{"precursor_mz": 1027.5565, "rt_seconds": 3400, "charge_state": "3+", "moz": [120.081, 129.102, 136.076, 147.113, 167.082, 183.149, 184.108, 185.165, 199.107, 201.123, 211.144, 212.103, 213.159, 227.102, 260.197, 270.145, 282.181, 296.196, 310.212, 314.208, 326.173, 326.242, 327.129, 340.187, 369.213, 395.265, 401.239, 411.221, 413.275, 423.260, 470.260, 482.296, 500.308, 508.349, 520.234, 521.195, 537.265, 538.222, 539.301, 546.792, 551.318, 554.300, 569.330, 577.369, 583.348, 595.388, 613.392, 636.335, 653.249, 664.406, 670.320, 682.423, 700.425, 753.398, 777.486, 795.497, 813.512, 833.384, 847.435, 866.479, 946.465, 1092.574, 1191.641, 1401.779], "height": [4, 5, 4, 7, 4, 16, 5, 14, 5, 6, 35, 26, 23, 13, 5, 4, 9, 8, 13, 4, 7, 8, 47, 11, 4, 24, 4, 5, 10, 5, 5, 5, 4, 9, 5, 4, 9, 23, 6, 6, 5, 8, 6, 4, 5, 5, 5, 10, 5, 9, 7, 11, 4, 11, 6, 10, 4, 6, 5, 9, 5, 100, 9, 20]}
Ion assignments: 147.11 [y1 +K], 260.20 [y2 +L], 423.26 [y3 +Y], 554.30 [y4 +M], 753.40 [y6 +AQ], 866.48 [y7 +I], 1092.57 [y9 +PE], 546.79 [y9^2], 1191.64 [y10 +V], 1401.78 [y12 +PL], 213.16 [b2 +VL], 326.24 [b3 +L], 413.28 [b4 +S], 613.39 [b6 +IS], 700.43 [b7 +S], 813.51 [b8 +L], 129.10 [y1-H2O], 395.27 [b4-H2O], 508.35 [b5-H2O], 795.50 [b8-H2O], 185.17 [a2], 183.15 [int(PL-CO)], 184.11 [int(PN-CO)], 199.11 [int(PE-CO)], 201.12 [int(LS)], 211.14 [int(PL)], 212.10 [int(PN)], 227.10 [int(PE)], 296.20 [int(LLS-H2O)], 310.21 [int(PLV)], 314.21 [int(LLS)], 326.17 [int(DPL)], 327.13 [int(DPN)], 340.19 [int(PEI)], 401.24 [int(LSIS)], 411.22 [int(PEIA)], 537.27 [int(PNDPL)], 538.22 [int(PNPND)], 636.34 [int(PNDPLV)], 670.32 [int(PEIAQM)], 136.08 [imm. Y]
First choice: VLLSISSLLTDPNPNDPLVPEIAQMYLK
Match probability: 0.99
Modifications: none; Elemental formula: C140H230N32O43S; Monoisotopic mass: 3079.6515 Da; Source protein: UBC core domain-containing protein (PCOR1329_LOCUS10873, A0ABN9QDY8); Observed mass: 3079.648 Da; Residues the ladder does not order: V1-L2, I5-S6, L9-D16, P17-L18, P20-E21, A23-Q24

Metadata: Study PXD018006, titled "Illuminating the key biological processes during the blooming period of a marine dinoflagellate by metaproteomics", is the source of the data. Sample organism: Prorocentrum donghaiense. Recorded for this sample: material: cells (field phytoplankton); setting: coastal sea, dinoflagellate bloom area; extract: tryptic peptides, high-pH reversed-phase fraction. Proteolysis: trypsin. Instrument: Q Exactive HF; fragmentation: HCD.